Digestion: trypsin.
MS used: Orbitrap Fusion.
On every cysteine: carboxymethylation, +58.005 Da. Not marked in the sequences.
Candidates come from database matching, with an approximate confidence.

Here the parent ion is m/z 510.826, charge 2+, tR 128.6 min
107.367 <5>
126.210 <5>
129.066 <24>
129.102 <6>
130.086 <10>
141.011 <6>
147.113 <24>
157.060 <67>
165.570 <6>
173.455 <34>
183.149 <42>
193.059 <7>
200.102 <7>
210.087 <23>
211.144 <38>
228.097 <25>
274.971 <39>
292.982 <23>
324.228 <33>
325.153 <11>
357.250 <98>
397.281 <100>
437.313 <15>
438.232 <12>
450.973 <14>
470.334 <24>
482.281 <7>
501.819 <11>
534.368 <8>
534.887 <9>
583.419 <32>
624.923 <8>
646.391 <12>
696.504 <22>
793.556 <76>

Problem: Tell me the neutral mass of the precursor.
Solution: Neutral mass = 2 × (m/z − 1.00728) = 1019.637 Da.

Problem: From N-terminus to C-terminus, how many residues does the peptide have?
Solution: The peptide is 9 residues long.

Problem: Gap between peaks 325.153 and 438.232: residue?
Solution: The spacing of 113.079 matches leucine or isoleucine (L/I), whose residue mass is 113.084.

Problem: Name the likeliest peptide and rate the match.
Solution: [Formyl]-QAPLIIPLK
Est. probability: 85%
Close rivals: something else (15%)

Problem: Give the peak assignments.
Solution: 129.066 (a1) | 129.102 (y1-18) | 130.086 (y1-17) | 147.113 (y1) | 157.060 (b1) | 183.149 (int PL-28) | 200.102 (a2) | 210.087 (b2-18) | 211.144 (int PL) | 228.097 (b2) | 324.228 (int PLI) | 325.153 (b3) | 357.250 (y3) | 397.281 (y7(2+)) | 437.313 (int PLII) | 438.232 (b4) | 470.334 (y4) | 501.819 (precursor-18(2+)) | 534.368 (int PLIIP) | 583.419 (y5) | 646.391 (b6-18) | 696.504 (y6) | 793.556 (y7)

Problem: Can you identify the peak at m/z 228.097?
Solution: m/z: 228.097 | Ion: b2 | Description: the first 2 residues (QA), charge 1+

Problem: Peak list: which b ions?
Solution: b1, b2, b3 and b4.